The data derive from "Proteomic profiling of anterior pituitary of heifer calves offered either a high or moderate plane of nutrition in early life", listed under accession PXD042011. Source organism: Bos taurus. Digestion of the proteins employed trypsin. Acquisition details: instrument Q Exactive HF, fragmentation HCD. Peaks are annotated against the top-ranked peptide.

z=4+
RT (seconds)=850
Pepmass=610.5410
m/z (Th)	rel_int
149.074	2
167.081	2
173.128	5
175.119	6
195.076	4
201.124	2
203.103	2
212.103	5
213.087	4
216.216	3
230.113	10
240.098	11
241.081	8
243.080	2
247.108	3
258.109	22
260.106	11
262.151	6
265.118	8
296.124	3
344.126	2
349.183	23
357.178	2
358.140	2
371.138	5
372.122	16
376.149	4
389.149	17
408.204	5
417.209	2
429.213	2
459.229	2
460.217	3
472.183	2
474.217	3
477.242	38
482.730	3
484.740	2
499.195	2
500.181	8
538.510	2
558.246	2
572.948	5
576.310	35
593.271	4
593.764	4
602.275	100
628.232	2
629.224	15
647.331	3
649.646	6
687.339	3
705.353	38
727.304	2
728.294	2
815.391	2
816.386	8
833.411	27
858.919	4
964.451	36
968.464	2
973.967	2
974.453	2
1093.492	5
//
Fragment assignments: 175.119 y_1, 647.331 y_5, 968.464 y_8, 484.740 y_8 2+, 858.919 y_15 2+, 572.948 y_15 3+, 973.967 y_17 2+, 649.646 y_17 3+, 376.149 b_3-H2O, 265.118 a_2
Possible identities: {"EYTVTEPERHGTAPSHAHTYR": 0.90}
Molecular formula: C105H155N33O35 | Calculated mass: 2438.1363 Da | Precursor mass error: -0.6 ppm | Explained intensity: 7% | Backbone bonds with an ion: 5 of 20 | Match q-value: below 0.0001 | Species: Bos taurus | Stretches of unproven order: E1-V4, T5-E6, P7-A13, P14-H16, A17-Y20